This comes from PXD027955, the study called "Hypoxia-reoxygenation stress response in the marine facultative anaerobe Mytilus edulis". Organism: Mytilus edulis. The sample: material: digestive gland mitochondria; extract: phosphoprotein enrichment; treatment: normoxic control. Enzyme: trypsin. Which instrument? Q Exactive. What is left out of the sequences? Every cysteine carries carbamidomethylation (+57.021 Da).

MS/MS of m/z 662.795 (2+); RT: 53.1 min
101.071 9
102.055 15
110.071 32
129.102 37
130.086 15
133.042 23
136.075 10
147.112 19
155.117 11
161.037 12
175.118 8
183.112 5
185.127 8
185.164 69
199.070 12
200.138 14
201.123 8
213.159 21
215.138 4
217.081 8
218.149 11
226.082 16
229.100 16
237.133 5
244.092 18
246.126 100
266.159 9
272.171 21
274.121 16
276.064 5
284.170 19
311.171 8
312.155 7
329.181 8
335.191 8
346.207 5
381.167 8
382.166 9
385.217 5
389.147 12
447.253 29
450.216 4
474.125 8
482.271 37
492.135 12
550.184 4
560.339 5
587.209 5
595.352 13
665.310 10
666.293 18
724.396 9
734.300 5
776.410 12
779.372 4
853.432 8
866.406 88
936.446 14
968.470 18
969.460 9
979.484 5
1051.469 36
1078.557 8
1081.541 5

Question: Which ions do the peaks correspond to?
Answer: immonium Q (101.071) | y1-H2O (129.102) | y1-NH3 (130.086) | a1 (133.042) | y1 (147.112) | y2-H2O (200.138) | y2-NH3 (201.123) | y2 (218.149) | a2 (246.126) | b2 (274.121) | y3-NH3 (329.181) | y3 (346.207) | b3 (389.147) | y4 (447.253) | int. DCDT (492.135) | y5 (560.339) | y7 (776.410) | y8 (936.446) | y9 (1051.469)

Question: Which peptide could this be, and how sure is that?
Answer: CLDCDTITQAK
Est. probability: 99%

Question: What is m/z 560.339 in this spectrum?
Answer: m/z 560.339 = y5; the last 5 residues (ITQAK), charge 1+.

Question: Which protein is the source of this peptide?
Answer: PLXNA (MEDL_46096, A0A8S3TIR9), residues 1435 to 1445 (other genes whose proteins hold it: 3).

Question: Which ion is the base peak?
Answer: For m/z 246.126, the assignment is a2: the first 2 residues (CL), charge 1+, minus CO.

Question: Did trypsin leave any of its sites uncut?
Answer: Missed sites: 0.